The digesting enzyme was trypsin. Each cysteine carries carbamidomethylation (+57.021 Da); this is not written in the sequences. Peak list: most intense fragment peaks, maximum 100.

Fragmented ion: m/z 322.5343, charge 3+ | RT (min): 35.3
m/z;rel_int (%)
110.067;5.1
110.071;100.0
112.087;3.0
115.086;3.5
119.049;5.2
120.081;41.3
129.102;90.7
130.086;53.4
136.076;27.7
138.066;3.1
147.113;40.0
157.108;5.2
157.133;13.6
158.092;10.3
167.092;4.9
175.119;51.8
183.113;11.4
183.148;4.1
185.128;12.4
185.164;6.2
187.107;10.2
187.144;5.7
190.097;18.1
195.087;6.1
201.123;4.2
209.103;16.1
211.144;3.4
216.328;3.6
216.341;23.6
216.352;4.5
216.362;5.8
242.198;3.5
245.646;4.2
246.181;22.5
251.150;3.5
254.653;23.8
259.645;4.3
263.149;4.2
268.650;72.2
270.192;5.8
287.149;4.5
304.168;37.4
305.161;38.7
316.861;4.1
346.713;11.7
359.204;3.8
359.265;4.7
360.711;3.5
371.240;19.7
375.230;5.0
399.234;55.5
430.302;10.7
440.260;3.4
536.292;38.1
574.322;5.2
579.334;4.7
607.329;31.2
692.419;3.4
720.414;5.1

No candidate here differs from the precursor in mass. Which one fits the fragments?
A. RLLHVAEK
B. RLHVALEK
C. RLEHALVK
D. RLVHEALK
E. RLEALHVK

The peptide is RLEHALVK (C). Totals of matched b and y ions: 2 for A, 2 for B, 12 for C, 2 for D and 6 for E.

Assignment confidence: confident, 99%
Peak labels: {"y1": 147.113, "y2": 246.181, "y3": 359.265, "y4": 430.302, "b2": 270.192, "b3": 399.234, "b4": 536.292, "b4++": 268.650, "b5": 607.329, "b5++": 304.168, "b6": 720.414, "b6++": 360.711, "y1-H2O": 129.102, "y1-NH3": 130.086, "b4-H2O++": 259.645, "a2": 242.198, "a3": 371.240, "a5": 579.334, "a6": 692.419, "precursor-NH3+++": 316.861, "int AL-CO": 157.133, "int AL": 185.128, "int HA": 209.103, "immonium H": 110.071, "immonium R-NH3": 112.087}